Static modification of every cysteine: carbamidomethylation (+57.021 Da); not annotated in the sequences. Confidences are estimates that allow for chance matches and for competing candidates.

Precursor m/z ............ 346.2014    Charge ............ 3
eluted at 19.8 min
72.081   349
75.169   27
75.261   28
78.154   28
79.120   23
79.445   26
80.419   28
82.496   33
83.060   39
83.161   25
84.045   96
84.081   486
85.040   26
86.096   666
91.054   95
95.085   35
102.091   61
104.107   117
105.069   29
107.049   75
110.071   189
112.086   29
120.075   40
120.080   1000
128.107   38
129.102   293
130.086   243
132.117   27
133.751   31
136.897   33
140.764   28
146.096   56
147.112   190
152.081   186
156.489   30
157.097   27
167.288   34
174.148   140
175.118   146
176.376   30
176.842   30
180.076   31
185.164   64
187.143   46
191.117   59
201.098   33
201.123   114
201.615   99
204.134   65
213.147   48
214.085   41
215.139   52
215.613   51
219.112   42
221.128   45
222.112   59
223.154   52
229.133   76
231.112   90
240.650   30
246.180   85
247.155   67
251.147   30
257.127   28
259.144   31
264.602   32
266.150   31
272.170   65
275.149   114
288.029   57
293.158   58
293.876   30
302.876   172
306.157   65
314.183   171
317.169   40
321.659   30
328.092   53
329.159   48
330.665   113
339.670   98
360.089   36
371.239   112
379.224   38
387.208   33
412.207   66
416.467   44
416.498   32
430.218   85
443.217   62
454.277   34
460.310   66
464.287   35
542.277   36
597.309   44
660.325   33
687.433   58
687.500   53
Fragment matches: 147.112 is y1 +K | 246.180 is y2 +V | 460.310 is y4 +TL | 180.076 is b1 +(+42.01)-H | 293.158 is b2 +L | 430.218 is b3 +H | 215.613 is b3²⁺ | 339.670 is b5²⁺ +FT | 129.102 is y1-H2O | 130.086 is y1-NH3 | 275.149 is b2-H2O | 412.207 is b3-H2O | 660.325 is b5-H2O | 330.665 is b5-H2O²⁺ | 387.208 is b6-H2O²⁺ | 152.081 is a1 | 187.143 is internal TL-CO | 215.139 is internal TL | 223.154 is internal LH-CO | 251.147 is internal LH | 72.081 is immonium V | 84.081 is immonium K-NH3 | 86.096 is immonium L/I | 110.071 is immonium H | 120.080 is immonium F
Sequences that fit:
1. (+42.01)-HLHFTLVK (0.80)
2. something else (0.20)
Neutral mass: 1035.582 Da

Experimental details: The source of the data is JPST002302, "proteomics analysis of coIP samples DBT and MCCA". The sample was taken from Mus musculus. Conditions of this sample: genotype: wild type; treatment: anti-DBT antibody pull-down. Digest: trypsin. Instrument: Q Exactive (fragmentation by HCD).